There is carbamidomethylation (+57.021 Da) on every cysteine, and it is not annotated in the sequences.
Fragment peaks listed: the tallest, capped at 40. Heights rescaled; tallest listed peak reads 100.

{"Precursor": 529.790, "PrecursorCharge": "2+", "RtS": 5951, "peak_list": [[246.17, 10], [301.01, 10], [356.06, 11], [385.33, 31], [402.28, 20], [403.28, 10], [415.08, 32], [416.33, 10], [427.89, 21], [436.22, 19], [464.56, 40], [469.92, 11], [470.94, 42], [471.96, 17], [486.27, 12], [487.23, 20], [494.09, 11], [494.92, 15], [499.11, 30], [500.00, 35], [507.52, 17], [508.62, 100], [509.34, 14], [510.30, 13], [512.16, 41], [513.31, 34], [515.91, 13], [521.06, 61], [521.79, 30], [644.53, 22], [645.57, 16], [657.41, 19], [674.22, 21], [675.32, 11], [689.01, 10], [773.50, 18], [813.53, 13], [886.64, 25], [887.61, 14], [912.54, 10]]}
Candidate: (carb)-ELELEGVVK
Confidence: 0.85
Also possible: none of these (0.15)
PTMs: carbamylation on the N-terminus | Molecular formula: C46H79N11O17 | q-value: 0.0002 | Neutral mass: 1057.565 Da
Assigned peaks: 521.06 (precursor-H2O 2+), 415.08 (b3), 886.64 (y8), 644.53 (y6), 402.28 (y4), 657.41 (b5), 773.50 (y7), 887.61 (y8 isotope), 813.53 (b7), 246.17 (y2), 912.54 (b8)

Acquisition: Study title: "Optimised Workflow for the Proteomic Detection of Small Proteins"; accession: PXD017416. Species: Bacillus subtilis subsp. subtilis str. 168. The protein sample was treated with trypsin for digestion. Fragmentation: CID. The fragment scans are low resolution (about ±0.5 m/z).